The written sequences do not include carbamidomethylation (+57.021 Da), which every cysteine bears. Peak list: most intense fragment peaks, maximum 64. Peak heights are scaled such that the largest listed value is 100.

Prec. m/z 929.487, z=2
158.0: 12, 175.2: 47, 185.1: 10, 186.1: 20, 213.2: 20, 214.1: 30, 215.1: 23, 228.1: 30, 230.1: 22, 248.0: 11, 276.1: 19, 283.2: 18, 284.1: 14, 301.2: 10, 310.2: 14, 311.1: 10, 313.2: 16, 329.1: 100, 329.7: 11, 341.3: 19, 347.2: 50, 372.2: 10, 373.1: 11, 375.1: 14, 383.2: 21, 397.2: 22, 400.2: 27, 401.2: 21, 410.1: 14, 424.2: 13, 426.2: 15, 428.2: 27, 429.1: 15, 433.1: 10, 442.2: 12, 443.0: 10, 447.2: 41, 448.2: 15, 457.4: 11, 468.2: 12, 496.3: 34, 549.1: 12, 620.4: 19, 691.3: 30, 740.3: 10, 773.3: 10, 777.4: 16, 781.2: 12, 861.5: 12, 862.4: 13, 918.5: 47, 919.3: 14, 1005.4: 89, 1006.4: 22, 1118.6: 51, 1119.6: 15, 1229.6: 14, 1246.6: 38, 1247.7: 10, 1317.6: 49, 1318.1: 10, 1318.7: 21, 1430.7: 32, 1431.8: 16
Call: VDNVLAQLSGGIAASDATR (99%)
Modifications: none
Chemical formula: C77H132N24O29
Calculated monoisotopic mass: 1856.9592 Da
Bonds covered: 15 of 18
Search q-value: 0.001
Protein: Alkaline phosphatase (CHLRE_04g216700v5, A0A2K3DTA4)
Position in protein: 1278-1296
Species: Chlamydomonas reinhardtii
Measured neutral mass: 1856.959 Da
Fragment assignments:
329.1  b3
1005.4  y11
1118.6  y12
347.2  y3
1317.6  y14
918.5  y10
175.2  y1
1246.6  y13
1430.7  y15
691.3  y7
400.2  a4
428.2  b4
215.1  b2
1006.4  y11 13C
620.4  y6
276.1  y2
1431.8  y15 13C
1119.6  y12 13C
1229.6  y13-NH3
919.3  y10 13C
410.1  b4-H2O
861.5  y9
549.1  y5
301.2  a3
740.3  b7
1247.7  y13 13C

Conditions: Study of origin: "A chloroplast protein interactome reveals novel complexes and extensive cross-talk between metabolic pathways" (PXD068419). Species of origin: Chlamydomonas reinhardtii. Recorded for this sample: material: cells; genotype: expressing Venus-3xFLAG-tagged chloroplast protein; treatment: anti-FLAG affinity purification; medium: TP medium, air bubbling, 150 umol photons m-2 s-1 light; extract: FLAG pull-down eluate, in-gel tryptic digest. Digest: trypsin. Recorded on Orbitrap Fusion Lumos. Fragment m/z values are accurate only to about 0.5.